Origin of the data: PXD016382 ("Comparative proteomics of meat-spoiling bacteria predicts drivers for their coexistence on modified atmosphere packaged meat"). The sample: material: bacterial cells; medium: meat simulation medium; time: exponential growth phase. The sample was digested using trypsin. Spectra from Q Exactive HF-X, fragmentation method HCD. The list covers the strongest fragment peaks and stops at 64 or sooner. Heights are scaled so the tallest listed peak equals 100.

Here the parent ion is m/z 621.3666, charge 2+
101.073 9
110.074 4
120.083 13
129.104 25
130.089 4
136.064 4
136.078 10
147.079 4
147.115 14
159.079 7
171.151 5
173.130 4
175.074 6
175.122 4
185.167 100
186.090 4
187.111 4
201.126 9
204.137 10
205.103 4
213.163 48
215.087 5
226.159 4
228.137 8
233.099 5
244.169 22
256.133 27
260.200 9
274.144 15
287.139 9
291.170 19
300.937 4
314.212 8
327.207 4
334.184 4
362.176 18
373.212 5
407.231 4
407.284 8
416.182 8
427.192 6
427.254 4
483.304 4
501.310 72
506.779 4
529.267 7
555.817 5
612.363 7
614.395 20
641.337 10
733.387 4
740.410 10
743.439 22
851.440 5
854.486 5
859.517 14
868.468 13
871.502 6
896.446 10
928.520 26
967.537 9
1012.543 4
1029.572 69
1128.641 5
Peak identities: [(147.12, "y1 +K"), (204.14, "y2 +G"), (291.17, "y3 +S"), (501.31, "y5 +PL"), (614.40, "y6 +L"), (743.44, "y7 +E"), (871.50, "y8 +Q"), (928.52, "y9 +G"), (1029.57, "y10 +T"), (1128.64, "y11 +V"), (213.16, "b2 +IV"), (314.21, "b3 +T"), (129.10, "y1-H2O"), (130.09, "y1-NH3"), (187.11, "y2-NH3"), (274.14, "y3-NH3"), (483.30, "y5-H2O"), (1012.54, "y10-NH3"), (506.78, "y10-NH3²⁺"), (555.82, "y11-H2O²⁺"), (185.17, "a2"), (612.36, "p-H2O²⁺"), (159.08, "internal-TG"), (173.13, "internal-VT-CO"), (186.09, "internal-GQ"), (201.13, "internal-VT"), (287.14, "internal-TGQ"), (416.18, "internal-TGQE"), (101.07, "immonium Q")]
Peptide candidates:
  IVTGQELPLSGK, 99%
Modified residues: none | Formula: C55H96N14O18 | Explained intensity: 66% | Bond coverage: 10 of 11 | Stretches of unproven order: P8-L9